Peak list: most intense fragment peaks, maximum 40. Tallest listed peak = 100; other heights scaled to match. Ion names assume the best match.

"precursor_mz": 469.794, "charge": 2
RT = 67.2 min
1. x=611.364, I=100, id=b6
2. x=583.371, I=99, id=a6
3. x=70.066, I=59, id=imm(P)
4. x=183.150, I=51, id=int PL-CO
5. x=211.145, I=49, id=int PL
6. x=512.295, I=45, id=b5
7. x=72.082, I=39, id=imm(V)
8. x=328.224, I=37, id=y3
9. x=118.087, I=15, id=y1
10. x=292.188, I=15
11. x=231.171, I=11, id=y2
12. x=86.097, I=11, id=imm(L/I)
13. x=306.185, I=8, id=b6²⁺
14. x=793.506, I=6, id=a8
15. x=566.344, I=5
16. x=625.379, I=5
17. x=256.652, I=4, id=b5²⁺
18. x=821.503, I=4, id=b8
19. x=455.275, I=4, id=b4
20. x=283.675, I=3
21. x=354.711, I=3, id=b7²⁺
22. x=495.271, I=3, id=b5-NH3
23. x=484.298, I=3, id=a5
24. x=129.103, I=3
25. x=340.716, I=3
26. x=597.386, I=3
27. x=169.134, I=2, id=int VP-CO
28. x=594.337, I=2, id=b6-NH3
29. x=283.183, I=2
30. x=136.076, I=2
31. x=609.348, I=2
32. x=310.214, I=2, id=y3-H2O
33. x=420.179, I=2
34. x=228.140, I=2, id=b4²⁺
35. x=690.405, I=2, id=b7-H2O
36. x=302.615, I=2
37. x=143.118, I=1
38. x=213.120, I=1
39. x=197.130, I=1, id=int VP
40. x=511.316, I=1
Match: RLGQGVPLV, 0.99
Mods: none; Calculated monoisotopic mass: 937.5709 Da; Matched intensity: 92%; Bond coverage: 5 of 8; Neutral mass: 937.573 Da; Order not fixed by the main ion series: R1-Q4

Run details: The sample analysed here came from Homo sapiens. The sample: extract: MHC class I immunoprecipitated peptides. Digestion enzyme: none used. Acquisition was done on orbitrap.